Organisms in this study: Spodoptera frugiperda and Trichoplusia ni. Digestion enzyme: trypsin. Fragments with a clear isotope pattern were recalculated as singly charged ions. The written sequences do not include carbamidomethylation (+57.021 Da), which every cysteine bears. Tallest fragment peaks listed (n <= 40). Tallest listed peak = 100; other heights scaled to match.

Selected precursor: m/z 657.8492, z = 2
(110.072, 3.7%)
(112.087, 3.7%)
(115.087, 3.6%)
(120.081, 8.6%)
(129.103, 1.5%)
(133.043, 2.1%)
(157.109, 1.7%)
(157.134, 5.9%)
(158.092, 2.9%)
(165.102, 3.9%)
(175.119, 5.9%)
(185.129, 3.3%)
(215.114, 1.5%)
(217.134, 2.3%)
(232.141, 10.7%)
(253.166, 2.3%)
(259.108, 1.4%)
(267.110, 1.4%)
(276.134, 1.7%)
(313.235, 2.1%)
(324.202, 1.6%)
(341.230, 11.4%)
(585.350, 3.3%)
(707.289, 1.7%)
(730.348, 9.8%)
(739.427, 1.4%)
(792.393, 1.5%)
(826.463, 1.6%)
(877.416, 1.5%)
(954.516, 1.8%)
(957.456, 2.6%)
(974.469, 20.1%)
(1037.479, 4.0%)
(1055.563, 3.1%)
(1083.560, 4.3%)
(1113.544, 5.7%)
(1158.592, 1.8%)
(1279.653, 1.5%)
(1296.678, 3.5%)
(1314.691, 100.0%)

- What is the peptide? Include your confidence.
  ALRPFPGSQEGR, probability 0.99

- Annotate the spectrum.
  m/z 112.087: Imm-R-NH3
m/z 120.081: Imm-F
m/z 157.109: y1-H2O
m/z 157.134: a2
m/z 158.092: y1-NH3
m/z 175.119: y1
m/z 185.129: b2
m/z 215.114: y2-NH3
m/z 232.141: y2
m/z 313.235: a3
m/z 324.202: b3-NH3
m/z 341.230: b3
m/z 585.350: b5
m/z 730.348: y7
m/z 739.427: b7
m/z 826.463: b8
m/z 877.416: y8
m/z 954.516: b9
m/z 974.469: y9
m/z 1055.563: a10
m/z 1083.560: b10
m/z 1113.544: y10-NH3
m/z 1314.691: parent